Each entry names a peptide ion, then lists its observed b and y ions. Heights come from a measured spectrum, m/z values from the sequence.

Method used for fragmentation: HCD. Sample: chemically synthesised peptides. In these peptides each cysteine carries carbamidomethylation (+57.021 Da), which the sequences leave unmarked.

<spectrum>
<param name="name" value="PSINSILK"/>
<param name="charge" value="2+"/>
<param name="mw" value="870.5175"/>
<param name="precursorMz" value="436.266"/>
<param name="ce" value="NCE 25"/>
<productMz>147.113 185.092 260.197 298.176 373.281 412.219 460.313 499.251 574.356 612.335 687.440 725.419 774.472</productMz>
<int>21 25 13 4 2 5 4 6 20 7 46 3 100</int>
<ion>"y1" "b2" "y2" "b3" "y3" "b4" "y4" "b5" "y5" "b6" "y6" "b7" "y7"</ion>
</spectrum>

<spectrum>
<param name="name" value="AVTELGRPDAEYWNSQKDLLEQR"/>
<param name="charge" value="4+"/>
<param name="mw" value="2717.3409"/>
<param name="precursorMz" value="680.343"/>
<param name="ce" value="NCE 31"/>
<productMz>171.113 175.119 272.160 303.178 401.203 432.220 451.259 545.304 558.804 615.826 632.302 658.388 708.865 735.694 773.389 790.397 816.403 850.086 854.918 883.109 890.437 901.510 996.477 1029.569 1116.601 1159.580 1230.644</productMz>
<int>35 8 6 23 3 9 5 9 9 9 3 14 8 32 70 9 26 100 2 2 8 15 8 5 8 3 8</int>
<ion>"b2" "y1" "b3" "y2" "b4" "y3" "y7^2" "y4" "y9^2" "y10^2" "y15^3" "y5" "y11^2" "y18^3" "y19^3" "y12^2" "y20^3" "y21^3" "y13^2" "y22^3" "y14^2" "y7" "y16^2" "y8" "y9" "y19^2" "y10"</ion>
</spectrum>

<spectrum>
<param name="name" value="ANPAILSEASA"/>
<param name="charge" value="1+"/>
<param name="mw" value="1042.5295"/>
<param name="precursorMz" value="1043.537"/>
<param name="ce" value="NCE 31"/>
<productMz>186.087 283.140 354.177 467.261 580.345 667.377 796.420 858.457 867.457</productMz>
<int>11 22 100 70 22 8 8 10 5</int>
<ion>"b2" "b3" "b4" "b5" "b6" "b7" "b8" "y9" "b9"</ion>
</spectrum>

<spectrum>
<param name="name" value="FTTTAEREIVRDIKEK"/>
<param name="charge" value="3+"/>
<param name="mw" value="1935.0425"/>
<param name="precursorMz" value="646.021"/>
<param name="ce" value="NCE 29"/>
<productMz>147.113 249.123 276.155 500.811 517.334 632.361 643.383 652.852 710.365 743.423 766.907 793.947 830.954 844.471 894.994 895.476 936.442</productMz>
<int>45 19 16 7 12 4 10 3 38 11 3 22 69 94 50 100 3</int>
<ion>"y1" "b2" "y2" "y8^2" "y4" "y5" "y10^2" "b11^2" "b12^2" "y12^2" "b13^2" "y13^2" "b14^2" "y14^2" "y15^2" "b15^2" "b8"</ion>
</spectrum>

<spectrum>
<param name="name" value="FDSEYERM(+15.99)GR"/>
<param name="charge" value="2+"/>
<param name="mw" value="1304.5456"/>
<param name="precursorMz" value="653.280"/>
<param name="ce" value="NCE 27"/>
<productMz>175.119 232.140 263.103 350.135 379.176 414.195 522.232 535.277 927.384</productMz>
<int>3 2 5 2 2 5 100 3 1</int>
<ion>"y1" "y2" "b2" "b3" "y3" "y6^2" "y8^2" "y4" "b7"</ion>
</spectrum>

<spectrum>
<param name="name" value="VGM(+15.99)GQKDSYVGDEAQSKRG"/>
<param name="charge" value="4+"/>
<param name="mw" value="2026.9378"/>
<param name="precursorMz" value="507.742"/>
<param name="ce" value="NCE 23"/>
<productMz>157.097 304.133 323.685 349.512 366.671 388.206 403.867 410.187 445.720 447.267 474.231 489.213 513.918 523.765 541.253 575.326 575.611 605.297 624.623 627.277 643.630 646.363 648.813 706.326 819.367 947.454 982.430</productMz>
<int>8 2 8 6 4 10 4 4 6 6 75 2 4 54 4 4 25 10 29 2 100 4 8 4 4 2 8</int>
<ion>"b2" "b3" "y6^2" "y10^3" "b7^2" "y7^2" "y11^3" "b8^2" "y8^2" "y4" "y9^2" "b5" "y14^3" "y10^2" "b10^2" "y5" "y16^3" "y11^2" "y17^3" "b12^2" "y18^3" "y6" "y12^2" "y13^2" "b8" "y9" "b9"</ion>
</spectrum>

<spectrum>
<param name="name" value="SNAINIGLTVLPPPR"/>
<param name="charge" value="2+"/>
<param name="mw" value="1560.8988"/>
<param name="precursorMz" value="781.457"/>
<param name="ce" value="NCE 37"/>
<productMz>175.119 202.082 272.172 273.119 369.224 386.203 466.277 500.246 579.361 613.330 678.430 779.477 892.561 949.583 1062.667 1176.710 1289.794 1360.831</productMz>
<int>7 56 6 77 13 8 100 7 20 6 13 26 12 89 21 49 7 1</int>
<ion>"y1" "b2" "y2" "b3" "y3" "b4" "y4" "b5" "y5" "b6" "y6" "y7" "y8" "y9" "y10" "y11" "y12" "y13"</ion>
</spectrum>

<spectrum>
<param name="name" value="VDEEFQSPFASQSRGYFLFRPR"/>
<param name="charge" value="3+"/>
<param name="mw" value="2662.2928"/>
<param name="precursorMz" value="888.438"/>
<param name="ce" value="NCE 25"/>
<productMz>215.103 344.145 473.188 620.256 649.859 748.315 757.405 792.923 835.347 914.984 958.500 1022.529 1096.063 1160.585 1225.106 1282.620</productMz>
<int>26 14 21 9 10 7 6 10 10 95 100 72 38 20 7 7</int>
<ion>"b2" "b3" "b4" "b5" "y10^2" "b6" "y12^2" "y13^2" "b7" "y15^2" "y16^2" "y17^2" "y18^2" "y19^2" "y20^2" "y21^2"</ion>
</spectrum>

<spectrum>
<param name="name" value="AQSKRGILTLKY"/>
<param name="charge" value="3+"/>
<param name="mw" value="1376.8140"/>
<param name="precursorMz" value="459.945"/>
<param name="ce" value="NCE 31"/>
<productMz>182.081 200.103 286.169 287.135 310.176 371.222 423.260 427.764 478.288 482.303 524.308 534.830 546.350 571.331 589.866 598.877 628.353 637.392 653.896 741.437 854.521 955.568 1068.652</productMz>
<int>100 49 3 4 42 5 6 8 24 5 11 28 6 3 99 37 3 11 11 9 9 9 16</int>
<ion>"y1" "b2" "b5^2" "b3" "y2" "b7^2" "y3" "b8^2" "b9^2" "y8^2" "y4" "b10^2" "y9^2" "b5" "y10^2" "b11^2" "b6" "y5" "y11^2" "b7" "b8" "b9" "b10"</ion>
</spectrum>